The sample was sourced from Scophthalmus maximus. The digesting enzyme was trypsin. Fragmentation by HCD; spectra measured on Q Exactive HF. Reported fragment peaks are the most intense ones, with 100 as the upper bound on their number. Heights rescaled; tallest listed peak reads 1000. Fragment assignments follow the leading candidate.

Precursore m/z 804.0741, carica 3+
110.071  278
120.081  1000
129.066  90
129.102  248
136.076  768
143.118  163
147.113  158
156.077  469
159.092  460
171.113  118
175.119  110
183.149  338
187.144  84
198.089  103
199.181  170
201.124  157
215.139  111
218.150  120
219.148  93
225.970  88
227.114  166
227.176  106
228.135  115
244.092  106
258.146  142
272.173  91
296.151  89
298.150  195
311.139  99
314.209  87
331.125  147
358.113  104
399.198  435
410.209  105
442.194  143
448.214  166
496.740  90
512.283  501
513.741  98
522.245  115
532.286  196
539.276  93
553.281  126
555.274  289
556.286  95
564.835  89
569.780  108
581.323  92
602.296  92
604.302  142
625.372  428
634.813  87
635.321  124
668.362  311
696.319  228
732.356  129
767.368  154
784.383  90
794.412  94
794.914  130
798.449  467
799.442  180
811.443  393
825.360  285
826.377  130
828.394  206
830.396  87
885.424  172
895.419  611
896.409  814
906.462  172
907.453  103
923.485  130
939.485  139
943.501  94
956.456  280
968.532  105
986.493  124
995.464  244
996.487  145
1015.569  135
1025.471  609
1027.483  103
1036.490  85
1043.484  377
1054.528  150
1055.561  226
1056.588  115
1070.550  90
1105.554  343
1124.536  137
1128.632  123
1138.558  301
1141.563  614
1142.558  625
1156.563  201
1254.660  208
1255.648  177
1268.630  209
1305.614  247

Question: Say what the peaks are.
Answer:
156.08	y1 +H
227.11	y2 +A
298.15	y3 +A
399.20	y4 +T
512.28	y5 +L
625.37	y6 +I
811.44	y7 +W
1054.53	y9 +DQ
1141.56	y10 +S
1254.66	y11 +I
442.19	b4
555.27	b5 +L
668.36	b6 +L
828.39	b7 +C[Carbamidomethyl]
885.42	b8 +G
956.46	b9 +A
1043.48	b10 +S
1156.56	b11 +L
1124.54	y10-NH3
1025.47	b10-H2O
1138.56	b11-H2O
314.21	SLI internal
331.13	SDQ internal
110.07	immonium H
159.09	immonium W
1142.56	y10+i

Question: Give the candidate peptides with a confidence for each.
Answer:
1. SPQELLC[Carbamidomethyl]GASLISDQWILTAAH [near certain]

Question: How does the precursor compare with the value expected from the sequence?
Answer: Taking 804.0739 as the calculated m/z, the error equals +0.3 ppm.

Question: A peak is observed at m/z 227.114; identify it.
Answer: The ion y2 accounts for m/z 227.114: the last 2 residues (AH), charge 1+.